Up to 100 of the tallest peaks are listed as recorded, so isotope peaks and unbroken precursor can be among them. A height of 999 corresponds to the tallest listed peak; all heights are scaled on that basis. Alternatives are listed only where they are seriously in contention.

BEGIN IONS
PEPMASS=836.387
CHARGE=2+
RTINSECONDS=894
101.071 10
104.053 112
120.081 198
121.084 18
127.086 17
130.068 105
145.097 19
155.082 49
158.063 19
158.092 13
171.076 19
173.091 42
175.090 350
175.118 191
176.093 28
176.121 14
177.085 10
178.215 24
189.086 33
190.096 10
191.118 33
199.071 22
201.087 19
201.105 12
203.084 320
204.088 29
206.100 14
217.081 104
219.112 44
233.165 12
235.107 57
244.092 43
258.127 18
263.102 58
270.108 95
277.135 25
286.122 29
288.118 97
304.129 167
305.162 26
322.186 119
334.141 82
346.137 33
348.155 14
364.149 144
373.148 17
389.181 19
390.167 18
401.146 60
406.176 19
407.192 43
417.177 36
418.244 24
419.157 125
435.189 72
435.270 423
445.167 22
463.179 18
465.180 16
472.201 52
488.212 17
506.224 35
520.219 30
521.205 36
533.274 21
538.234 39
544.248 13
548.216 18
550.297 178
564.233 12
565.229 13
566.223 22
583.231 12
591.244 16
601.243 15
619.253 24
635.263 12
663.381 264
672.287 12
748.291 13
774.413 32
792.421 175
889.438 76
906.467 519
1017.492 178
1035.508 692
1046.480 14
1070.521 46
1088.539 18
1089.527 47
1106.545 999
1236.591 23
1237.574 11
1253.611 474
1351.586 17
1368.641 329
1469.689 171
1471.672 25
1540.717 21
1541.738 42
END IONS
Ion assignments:
104.053,Imm-M
120.081,Imm-F
121.084,Imm-F M+1
145.097,internal-AT-CO
155.082,internal-AT-H2O
158.092,y(1)-NH3
173.091,internal-AT
175.090,a(2)
175.118,y(1)
176.093,a(2) M+1
176.121,y(1) M+1
189.086,internal-TD-CO
191.118,internal-FA-CO
199.071,internal-TD-H2O
201.087,internal-AE
203.084,b(2)
204.088,b(2) M+1
217.081,internal-TD
219.112,internal-FA
235.107,internal-DF-CO
244.092,internal-EN
263.102,internal-DF
270.108,internal-ATD-H2O
286.122,b(3)-H2O
288.118,internal-ATD
304.129,b(3)
305.162,y(2)-NH3
322.186,y(2)
334.141,internal-DFA
346.137,internal-TDF-H2O
348.155,internal-FAE
364.149,internal-TDF
401.146,b(4)-H2O
418.244,y(3)-NH3
419.157,b(4)
435.189,internal-ATDF
435.270,y(3)
463.179,internal-DFAE
472.201,internal-NELD
533.274,y(4)-NH3
538.234,a(5)
548.216,b(5)-H2O
550.297,y(4)
566.223,b(5)
619.253,b(6)-H2O
663.381,y(5)
748.291,b(7)-H2O
774.413,y(6)-H2O
792.421,y(6)
889.438,y(7)-NH3
906.467,y(7)
1017.492,y(8)-H2O
1035.508,y(8)
1088.539,y(9)-H2O
1089.527,y(9)-NH3
1106.545,y(9)
1236.591,y(10)-NH3
1253.611,y(10)
1368.641,y(11)
1469.689,y(12)
1540.717,y(13)
Candidates:
- MATDFAENELDLFR | 99%
PTMs: none
Chemical formula: C73H110N18O25S
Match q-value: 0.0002
Stretches of unproven order: none

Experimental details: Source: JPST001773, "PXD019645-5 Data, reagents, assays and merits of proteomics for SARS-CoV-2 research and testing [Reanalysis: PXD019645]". Enzyme: trypsin. Spectrometer: Orbitrap Fusion Lumos.